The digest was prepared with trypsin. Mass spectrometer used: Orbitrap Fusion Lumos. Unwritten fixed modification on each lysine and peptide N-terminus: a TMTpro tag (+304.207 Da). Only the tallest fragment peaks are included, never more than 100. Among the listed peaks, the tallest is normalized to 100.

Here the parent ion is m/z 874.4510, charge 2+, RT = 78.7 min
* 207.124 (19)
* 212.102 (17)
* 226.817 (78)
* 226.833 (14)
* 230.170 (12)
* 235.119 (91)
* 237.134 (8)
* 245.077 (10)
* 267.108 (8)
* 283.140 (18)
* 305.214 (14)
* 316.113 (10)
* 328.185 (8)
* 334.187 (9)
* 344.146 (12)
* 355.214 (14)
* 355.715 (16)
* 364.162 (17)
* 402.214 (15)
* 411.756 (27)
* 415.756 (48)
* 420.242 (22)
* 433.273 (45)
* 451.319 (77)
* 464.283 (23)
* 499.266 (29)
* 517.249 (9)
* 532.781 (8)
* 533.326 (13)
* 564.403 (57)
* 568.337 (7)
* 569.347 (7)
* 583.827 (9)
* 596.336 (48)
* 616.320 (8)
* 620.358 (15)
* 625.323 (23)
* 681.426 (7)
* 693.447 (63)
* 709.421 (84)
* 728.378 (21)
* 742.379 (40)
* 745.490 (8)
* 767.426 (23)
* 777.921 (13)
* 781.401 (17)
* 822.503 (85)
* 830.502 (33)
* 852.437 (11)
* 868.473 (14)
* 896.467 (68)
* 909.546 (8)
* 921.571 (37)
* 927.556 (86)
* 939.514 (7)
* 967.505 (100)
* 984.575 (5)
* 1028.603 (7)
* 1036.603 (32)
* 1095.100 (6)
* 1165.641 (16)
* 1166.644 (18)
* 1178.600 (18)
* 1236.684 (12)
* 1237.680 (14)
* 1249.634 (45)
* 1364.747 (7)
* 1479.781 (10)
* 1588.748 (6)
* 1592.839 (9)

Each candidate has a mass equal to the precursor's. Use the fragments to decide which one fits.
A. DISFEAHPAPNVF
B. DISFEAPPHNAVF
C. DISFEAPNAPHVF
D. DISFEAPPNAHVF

Answer C: DISFEAPNAPHVF. b and y ions matched to peaks: 9 for A, 9 for B, 13 for C and 10 for D.

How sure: very strong
Marked peaks:
283.14: int(APN)
305.21: intact tag
334.19: int(PHV)
402.21: y3
420.24: b1
499.27: y4
517.25: int(PNAPH)
533.33: b2
616.32: int(PNAPHV)
620.36: b3
742.38: b11++
767.43: b4
781.40: y7
852.44: y8
868.47: a5
896.47: b5
939.51: a6
967.51: b6
1178.60: b8
1249.63: b9